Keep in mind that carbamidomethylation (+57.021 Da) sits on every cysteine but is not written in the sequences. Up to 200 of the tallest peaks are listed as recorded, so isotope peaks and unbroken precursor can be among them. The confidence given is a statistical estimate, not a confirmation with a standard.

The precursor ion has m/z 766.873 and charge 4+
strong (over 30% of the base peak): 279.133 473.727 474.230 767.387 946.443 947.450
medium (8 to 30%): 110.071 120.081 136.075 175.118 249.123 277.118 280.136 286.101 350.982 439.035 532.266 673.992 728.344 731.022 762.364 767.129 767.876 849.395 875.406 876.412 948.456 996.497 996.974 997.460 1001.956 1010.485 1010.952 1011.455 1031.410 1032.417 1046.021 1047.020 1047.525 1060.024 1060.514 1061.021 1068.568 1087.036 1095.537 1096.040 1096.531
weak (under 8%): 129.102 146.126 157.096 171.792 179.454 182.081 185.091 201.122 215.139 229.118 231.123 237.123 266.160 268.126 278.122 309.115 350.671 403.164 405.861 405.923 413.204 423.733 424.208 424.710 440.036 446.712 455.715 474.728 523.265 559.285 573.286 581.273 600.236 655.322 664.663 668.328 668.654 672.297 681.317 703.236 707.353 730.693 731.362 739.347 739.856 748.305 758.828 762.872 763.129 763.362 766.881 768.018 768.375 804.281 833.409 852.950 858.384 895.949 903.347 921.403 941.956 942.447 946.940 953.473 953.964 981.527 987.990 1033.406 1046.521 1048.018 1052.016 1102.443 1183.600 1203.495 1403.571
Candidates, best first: {"KHGEEFFPTSNSLLHGTHVPSTEEIDR": "firm"}
PTMs: none
Calculated monoisotopic mass: 3063.4686 Da
Protein: Pre-mRNA-splicing factor SYF2 (SYF2, O95926)
Ion assignments: 110.071 imm H; 120.081 imm F; 157.096 PS-CO internal; 175.118 y1; 185.091 PS internal; 201.122 SL internal; 229.118 ID internal; 249.123 EF-CO internal; 266.160 b2; 277.118 EF internal; 278.122 EF internal M+1; 473.727 y8^2+; 474.230 y8^2+ M+1; 474.728 y8^2+ M+2; 523.265 y9^2+; 532.266 y4; 581.273 b5; 664.663 y18^3+; 672.297 b12-H2O^2+; 673.992 b18^3+; 681.317 b12^2+; 728.344 b6; 730.693 y20^3+; 739.347 y13^2+; 762.364 y6; 763.362 y6 M+1; 849.395 y7; 858.384 b7-NH3; 875.406 b7; 876.412 b7 M+1; 895.949 y16^2+; 941.956 b17^2+; 946.443 y8; 947.450 y8 M+1; 948.456 y8 M+2; 987.990 y18-NH3^2+; 996.497 y18^2+; 1001.956 b18-NH3^2+; 1010.485 b18^2+; 1047.020 y19^2+; 1047.525 y19^2+ M+1; 1048.018 y19^2+ M+2; 1060.024 b19^2+; 1087.036 y20-NH3^2+; 1095.537 y20^2+; 1096.040 y20^2+ M+1

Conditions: organism=Homo sapiens. Precursor fragmentation: HCD.